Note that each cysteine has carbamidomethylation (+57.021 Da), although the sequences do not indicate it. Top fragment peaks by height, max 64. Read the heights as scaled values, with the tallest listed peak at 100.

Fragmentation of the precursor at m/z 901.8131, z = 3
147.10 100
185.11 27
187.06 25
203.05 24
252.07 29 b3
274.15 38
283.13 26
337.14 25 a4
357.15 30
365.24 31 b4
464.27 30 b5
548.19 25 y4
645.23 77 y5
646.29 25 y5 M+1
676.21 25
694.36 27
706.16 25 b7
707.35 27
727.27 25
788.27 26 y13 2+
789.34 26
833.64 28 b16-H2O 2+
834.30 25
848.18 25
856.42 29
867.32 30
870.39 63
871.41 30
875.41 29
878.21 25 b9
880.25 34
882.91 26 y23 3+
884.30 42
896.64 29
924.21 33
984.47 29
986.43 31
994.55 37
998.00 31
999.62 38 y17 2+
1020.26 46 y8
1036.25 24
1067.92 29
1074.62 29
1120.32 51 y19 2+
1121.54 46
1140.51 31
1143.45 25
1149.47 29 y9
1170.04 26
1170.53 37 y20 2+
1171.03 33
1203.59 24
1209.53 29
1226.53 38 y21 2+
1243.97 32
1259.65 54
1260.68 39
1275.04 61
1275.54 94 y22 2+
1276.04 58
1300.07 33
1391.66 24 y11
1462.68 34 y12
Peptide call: GPPIVLEATLHLAEIEDM(ox)LPFEPR (0.90)
PTMs: oxidation on M18
Precursor mass error: +6.8 ppm
Protein: Inactive tyrosine-protein kinase 7 (Ptk7, Q8BKG3)
Location: 300-323
Neutral mass: 2702.417 Da

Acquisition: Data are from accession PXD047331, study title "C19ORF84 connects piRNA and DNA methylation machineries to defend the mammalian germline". Taxon: Mus musculus. The proteins were cleaved with trypsin. The mass spectrometer used was Orbitrap Fusion Lumos, with HCD as the fragmentation method. The fragment scans are low resolution (about ±0.5 m/z).